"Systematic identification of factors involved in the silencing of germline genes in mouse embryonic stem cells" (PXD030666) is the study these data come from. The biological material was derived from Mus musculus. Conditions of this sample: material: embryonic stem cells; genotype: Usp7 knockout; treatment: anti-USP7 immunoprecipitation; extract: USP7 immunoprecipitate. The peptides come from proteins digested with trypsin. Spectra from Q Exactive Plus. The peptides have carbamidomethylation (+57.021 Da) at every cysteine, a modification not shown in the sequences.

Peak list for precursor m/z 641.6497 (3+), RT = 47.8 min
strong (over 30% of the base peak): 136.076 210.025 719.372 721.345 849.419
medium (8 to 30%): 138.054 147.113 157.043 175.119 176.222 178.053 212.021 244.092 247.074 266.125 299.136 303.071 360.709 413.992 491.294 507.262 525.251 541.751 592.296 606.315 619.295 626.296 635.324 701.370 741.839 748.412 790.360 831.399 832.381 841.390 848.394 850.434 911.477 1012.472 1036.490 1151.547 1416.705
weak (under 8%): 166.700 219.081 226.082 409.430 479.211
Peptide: LQHQQLYYQDDSTRK
ID confidence: firm
PTMs: none; Molecular formula: C83H127N25O28; Monoisotopic mass: 1921.9282 Da; Intensity explained: 36%; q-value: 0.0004; Taxon: Mus musculus; Precursor neutral mass: 1921.927 Da; Order taken from the database: L1-Q2, H3-Q4, S12-R14
Matched peaks:
147.113,y(1)
491.294,y(4)
606.315,y(5)
721.345,y(6)
849.419,y(7)
1012.472,y(8)
841.390,y(13)(2+)
507.262,b(4)
635.324,b(5)
748.412,b(6)
911.477,b(7)
831.399,y(7)-H2O
832.381,y(7)-NH3
136.076,Imm-Y